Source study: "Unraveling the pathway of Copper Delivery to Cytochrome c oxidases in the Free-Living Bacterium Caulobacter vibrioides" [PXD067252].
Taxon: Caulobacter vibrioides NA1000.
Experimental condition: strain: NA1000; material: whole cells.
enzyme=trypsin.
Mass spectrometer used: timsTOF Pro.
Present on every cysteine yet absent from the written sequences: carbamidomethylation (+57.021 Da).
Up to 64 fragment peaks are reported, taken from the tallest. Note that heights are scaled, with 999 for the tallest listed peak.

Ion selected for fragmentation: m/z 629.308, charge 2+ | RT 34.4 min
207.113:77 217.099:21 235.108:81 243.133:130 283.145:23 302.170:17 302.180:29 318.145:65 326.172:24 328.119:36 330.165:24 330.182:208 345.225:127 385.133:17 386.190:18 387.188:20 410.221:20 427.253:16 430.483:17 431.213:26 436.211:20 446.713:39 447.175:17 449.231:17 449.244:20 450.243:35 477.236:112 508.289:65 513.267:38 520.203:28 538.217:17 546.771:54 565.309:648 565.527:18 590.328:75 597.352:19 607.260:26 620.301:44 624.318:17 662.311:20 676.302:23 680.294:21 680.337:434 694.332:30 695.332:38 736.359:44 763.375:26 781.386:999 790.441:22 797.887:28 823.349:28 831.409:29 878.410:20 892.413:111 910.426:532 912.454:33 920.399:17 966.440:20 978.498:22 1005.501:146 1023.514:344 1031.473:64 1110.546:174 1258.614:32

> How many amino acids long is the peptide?
It contains 11 residues.

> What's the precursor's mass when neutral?
1256.601 Da, which is the difference m/z − 1.00728 multiplied by 2.

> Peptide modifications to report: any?
Negative.

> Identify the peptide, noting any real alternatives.
  FSLETDGYAVR - near certain

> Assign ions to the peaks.
y3	345.225
y4	508.289
y5	565.309
y6	680.337
y7	781.386
y8	910.426
y9	1023.514
y10	1110.546
b2	235.108
b4	477.236
y7-H2O	763.375
y8-H2O	892.413
y8-H2O 2+	446.713
y9-H2O	1005.501
y10-H2O 2+	546.771
b2-H2O	217.099
b3-H2O	330.182
a2	207.113
a4	449.244
p-H2O 2+	620.301
LE internal	243.133
SLE internal	330.165
SLET internal	431.213

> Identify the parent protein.
Hypoxia negative feedback regulator FixT (fixT, A0A0H3C7T7), residues 32 to 42.